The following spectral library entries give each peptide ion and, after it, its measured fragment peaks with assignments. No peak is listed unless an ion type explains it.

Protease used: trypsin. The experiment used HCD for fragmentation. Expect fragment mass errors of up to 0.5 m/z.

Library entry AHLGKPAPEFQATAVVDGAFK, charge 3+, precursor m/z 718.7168
147.09	120	y1
181.07	214	a2
209.04	999	b2
276.09	149	y2-18
294.13	214	y2
322.19	414	b3
365.19	62	y3
379.22	56	b4
422.21	475	y4
423.19	67	y4 isotope
454.18	53	y9^2
507.18	115	b5 or b15^3
537.23	276	y5
538.22	57	y5 isotope
588.72	80	b11^2
636.30	340	y6
637.26	70	y6 isotope
675.33	163	b7
676.32	52	b7 isotope
735.36	262	y7
736.29	66	y7 isotope
740.25	63	y14^2
806.40	351	y8
807.31	82	y8 isotope
824.35	72	y16^2
901.43	102	b9
907.43	514	y9
908.51	169	y9 isotope
960.43	55	y10-18
978.48	445	y10
979.44	155	y10 isotope
1048.49	126	b10
1049.49	47	b10 isotope
1089.48	106	y11-17
1106.55	98	y11
1107.46	47	y11 isotope
1253.57	92	y12
1254.61	66	y12 isotope
1479.63	61	y14
Estimated probability: 99%

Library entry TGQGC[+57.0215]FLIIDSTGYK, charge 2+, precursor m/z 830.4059
131.11	112	a2
135.98	75	Imm-Y
141.05	72	b2-18
147.07	206	y1
158.98	242	b2
287.09	209	b3
310.09	143	y2
344.06	121	b4
367.16	299	y3
468.17	202	y4
476.13	163	a5
555.18	539	y5
556.34	74	y5 isotope
652.23	105	y6-18
670.23	404	y6
736.32	66	a7
747.31	64	b7-17
783.37	811	y7
784.34	156	y7 isotope
877.41	63	b8
896.45	999	y8
897.45	285	y8 isotope
1009.45	405	y9
1010.43	254	y9 isotope
1156.53	378	y10
1157.55	221	y10 isotope
1316.70	135	y11
1373.57	427	y12
1374.62	158	y12 isotope
Estimated probability: 99%

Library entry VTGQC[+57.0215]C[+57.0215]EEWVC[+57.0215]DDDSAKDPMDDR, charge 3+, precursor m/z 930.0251
159.07	106	Imm-W
173.10	91	a2
175.11	201	y1
183.08	31	b2-18
201.07	117	b2
240.11	44	b3-18
258.18	30	b3
290.10	351	y2
386.15	33	b4
405.20	36	y3
536.15	27	y4
616.20	33	y5-17
632.67	32	y11^2
633.24	999	y5
634.15	241	y5 isotope
690.13	32	y12^2
748.26	178	y6
749.23	38	y6 isotope
770.23	120	y13^2
876.31	74	y7
877.32	33	y7 isotope
912.63	96	y15^2 or b15-18^2
947.39	55	y8
977.28	33	y16^2
1034.36	114	y9
1035.40	33	y9 isotope
1121.81	27	y18^2
1149.41	72	y10
1192.37	39	b20^2
1201.84	28	y19^2
1264.45	83	y11
1265.44	30	y11 isotope
1379.43	63	y12
1380.41	40	y12 isotope
1539.48	144	y13
1540.48	87	y13 isotope
1638.52	46	y14
1824.67	24	y15
Estimated probability: 99%

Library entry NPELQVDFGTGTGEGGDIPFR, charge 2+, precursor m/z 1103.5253
175.08	188	y1
184.12	160	a2
195.02	287	b2-17
212.06	663	b2
323.13	175	b3-18
324.14	501	b3-17
341.07	589	b3
402.14	288	y3-17
419.14	353	y3
426.22	164	a4
454.07	452	b4
532.29	999	y4
565.14	154	b5-17
582.17	309	b5
704.26	155	y6
761.39	291	y7
762.26	161	y7 isotope
779.31	166	b7-17
890.48	157	y8
947.34	168	y9
1263.64	595	y13
1410.54	661	y14
1525.56	636	y15
1526.73	381	y15 isotope
1624.73	487	y16
1625.62	289	y16 isotope
Estimated probability: 99%